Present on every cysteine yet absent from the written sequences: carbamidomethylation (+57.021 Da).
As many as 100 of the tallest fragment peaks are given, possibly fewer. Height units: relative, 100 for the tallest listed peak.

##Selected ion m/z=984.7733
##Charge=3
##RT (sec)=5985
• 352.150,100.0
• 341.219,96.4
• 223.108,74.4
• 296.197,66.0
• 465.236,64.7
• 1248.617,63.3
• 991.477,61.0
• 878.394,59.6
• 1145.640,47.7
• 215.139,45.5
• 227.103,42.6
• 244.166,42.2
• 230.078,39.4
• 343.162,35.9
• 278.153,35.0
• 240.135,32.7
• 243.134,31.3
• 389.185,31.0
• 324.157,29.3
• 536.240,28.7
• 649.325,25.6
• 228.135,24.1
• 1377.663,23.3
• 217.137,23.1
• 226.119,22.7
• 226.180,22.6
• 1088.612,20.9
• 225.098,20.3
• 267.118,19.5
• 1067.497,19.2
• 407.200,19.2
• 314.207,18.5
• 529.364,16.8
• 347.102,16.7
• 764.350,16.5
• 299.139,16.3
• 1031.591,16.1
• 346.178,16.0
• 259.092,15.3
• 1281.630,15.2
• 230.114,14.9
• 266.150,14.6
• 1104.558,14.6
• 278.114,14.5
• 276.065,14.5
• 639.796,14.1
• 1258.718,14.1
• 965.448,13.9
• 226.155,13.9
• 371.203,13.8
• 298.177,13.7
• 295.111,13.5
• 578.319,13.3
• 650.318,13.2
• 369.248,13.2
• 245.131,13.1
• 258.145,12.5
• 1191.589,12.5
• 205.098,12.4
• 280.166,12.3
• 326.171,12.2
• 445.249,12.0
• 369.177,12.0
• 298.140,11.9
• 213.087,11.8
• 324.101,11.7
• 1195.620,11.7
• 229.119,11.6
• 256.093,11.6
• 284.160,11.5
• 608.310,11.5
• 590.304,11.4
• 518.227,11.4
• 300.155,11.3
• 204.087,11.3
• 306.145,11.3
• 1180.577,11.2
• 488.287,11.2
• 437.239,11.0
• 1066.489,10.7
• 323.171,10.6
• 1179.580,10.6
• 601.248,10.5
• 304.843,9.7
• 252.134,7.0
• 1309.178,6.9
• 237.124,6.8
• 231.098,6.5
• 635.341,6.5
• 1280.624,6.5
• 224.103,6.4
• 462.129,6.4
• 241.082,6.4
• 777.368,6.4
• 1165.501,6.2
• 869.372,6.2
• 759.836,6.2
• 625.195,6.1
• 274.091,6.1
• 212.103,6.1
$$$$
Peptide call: VTIMYYCDADNN(deam)LEGSLLNDIEEMK picked at isotope +1
Conf.: 0.45
Other candidates: VTIMYYCDADN(deam)NLEGSLLNDIEEMK picked at isotope +1 (0.45)
Measured neutral mass: 2951.298 Da (M+1 peak)
Assigned peaks under the best match:
mz,ion
240.135,internal GSL-H2O
258.145,internal GSL
278.153,y_2
296.197,b_3-H2O
300.155,internal LEG
314.207,b_3
341.219,internal LLN
343.162,internal NN(deam)L
346.178,internal TIM
347.102,internal CDA
389.185,y_3-H2O
407.200,y_3
445.249,b_4
462.129,internal CDAD
518.227,y_4-H2O
536.240,y_4
590.304,b_5-H2O
608.310,b_5
649.325,y_5
764.350,y_6
878.394,y_7
991.477,y_8
1104.558,y_9
1191.589,y_10
1248.617,y_11
1377.663,y_12

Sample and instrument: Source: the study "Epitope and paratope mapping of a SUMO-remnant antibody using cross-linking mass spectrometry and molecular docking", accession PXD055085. The protease used was trypsin. Peptide fragmentation: HCD.